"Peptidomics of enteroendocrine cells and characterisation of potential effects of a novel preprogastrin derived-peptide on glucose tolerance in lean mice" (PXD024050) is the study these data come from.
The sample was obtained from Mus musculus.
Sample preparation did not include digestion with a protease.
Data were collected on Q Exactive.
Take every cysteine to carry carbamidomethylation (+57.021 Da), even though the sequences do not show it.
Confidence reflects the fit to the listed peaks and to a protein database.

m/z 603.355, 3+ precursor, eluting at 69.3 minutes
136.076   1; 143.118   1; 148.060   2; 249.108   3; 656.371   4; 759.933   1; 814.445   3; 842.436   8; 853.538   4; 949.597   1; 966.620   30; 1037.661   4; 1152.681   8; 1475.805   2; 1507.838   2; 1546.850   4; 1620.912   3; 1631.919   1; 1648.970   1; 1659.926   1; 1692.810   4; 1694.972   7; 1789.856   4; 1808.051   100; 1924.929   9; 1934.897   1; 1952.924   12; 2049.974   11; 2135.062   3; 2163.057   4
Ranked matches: {"AVLRTDGEPRARLGALL": 0.60}
Precursor neutral mass: 1807.043 Da
Peak labels: 143.118 -> a2; 656.371 -> b6; 814.445 -> a8; 842.436 -> b8; 949.597 -> y9-NH3; 966.620 -> y9; 1152.681 -> y11; 1475.805 -> b14-NH3; 1507.838 -> y14-NH3; 1546.850 -> b15-NH3; 1620.912 -> y15-NH3; 1659.926 -> b16-NH3; 1808.051 -> p